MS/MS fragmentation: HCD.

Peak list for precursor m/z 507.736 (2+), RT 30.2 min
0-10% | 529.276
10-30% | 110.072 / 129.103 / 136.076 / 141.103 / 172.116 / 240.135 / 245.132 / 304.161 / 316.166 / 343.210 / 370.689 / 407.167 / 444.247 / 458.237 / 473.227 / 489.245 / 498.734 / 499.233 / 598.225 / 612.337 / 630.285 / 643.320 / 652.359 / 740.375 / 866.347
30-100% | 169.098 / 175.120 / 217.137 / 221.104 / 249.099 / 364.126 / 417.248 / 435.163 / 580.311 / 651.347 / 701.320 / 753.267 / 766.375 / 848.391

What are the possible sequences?
1. [Gln->pyro-Glu]-QHDAYLER [0.99]

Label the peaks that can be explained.
imm H 110.072
imm Y 136.076
y1 175.120
a2 221.104
b2 249.099
y2 304.161
b3 364.126
a4 407.167
y3 417.248
b4 435.163
p-H2O++ 498.734
p-H2O++ isotope 499.233
y4 580.311
b5 598.225
y5 651.347
y6 766.375

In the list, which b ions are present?
b2, b3, b4 and b5.

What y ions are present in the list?
y1, y2, y3, y4, y5 and y6.